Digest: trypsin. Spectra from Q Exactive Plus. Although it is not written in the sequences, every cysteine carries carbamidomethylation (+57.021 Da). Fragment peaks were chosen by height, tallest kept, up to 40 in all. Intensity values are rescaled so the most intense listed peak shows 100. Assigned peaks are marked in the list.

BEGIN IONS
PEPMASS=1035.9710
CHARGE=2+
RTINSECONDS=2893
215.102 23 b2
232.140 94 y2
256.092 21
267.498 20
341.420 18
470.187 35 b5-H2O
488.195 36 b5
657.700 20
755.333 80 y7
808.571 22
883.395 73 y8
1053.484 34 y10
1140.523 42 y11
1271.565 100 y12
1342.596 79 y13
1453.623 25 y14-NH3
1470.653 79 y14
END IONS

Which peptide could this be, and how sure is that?
DVDSAIQAMSGIQGSTYDGR - 99%

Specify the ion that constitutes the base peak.
The signal at m/z 1271.565 is annotated y12: the last 12 residues (MSGIQGSTYDGR), charge 1+.

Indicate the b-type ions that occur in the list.
b2 and b5.

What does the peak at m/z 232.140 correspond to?
The identity of the m/z 232.140 peak is y2: the last 2 residues (GR), charge 1+.